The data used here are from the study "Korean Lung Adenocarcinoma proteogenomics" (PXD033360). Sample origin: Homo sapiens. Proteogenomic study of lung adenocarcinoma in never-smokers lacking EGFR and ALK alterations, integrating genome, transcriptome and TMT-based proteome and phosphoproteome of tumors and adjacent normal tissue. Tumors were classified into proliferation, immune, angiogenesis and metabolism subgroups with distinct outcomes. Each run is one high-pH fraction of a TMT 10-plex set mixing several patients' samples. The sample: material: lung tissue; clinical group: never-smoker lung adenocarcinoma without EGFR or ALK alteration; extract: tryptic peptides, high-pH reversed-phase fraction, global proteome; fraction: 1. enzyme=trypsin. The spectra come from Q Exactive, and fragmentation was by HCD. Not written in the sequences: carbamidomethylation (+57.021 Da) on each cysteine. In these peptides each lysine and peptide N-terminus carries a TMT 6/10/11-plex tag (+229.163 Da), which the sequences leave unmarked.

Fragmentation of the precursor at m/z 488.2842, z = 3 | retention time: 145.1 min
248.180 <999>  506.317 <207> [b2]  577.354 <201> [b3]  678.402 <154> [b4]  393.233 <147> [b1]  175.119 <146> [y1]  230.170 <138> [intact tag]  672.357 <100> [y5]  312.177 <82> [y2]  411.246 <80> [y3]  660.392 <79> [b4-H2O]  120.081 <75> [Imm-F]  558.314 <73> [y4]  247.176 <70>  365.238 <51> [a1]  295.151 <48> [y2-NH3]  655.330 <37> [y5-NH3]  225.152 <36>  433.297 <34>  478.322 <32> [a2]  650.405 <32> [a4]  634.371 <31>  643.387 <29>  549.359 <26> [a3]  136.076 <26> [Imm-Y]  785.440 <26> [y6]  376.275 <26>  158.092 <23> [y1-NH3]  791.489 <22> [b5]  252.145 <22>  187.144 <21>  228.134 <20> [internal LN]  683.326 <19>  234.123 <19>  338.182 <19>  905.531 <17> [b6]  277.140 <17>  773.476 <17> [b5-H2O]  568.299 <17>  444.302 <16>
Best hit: YLATLNFVHR (confidence 0.99)
Calculated monoisotopic mass: 1461.8295 Da | Precursor mass error: +0.9 ppm | Bond coverage: 9 of 9 | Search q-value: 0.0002 | Precursor neutral mass: 1461.831 Da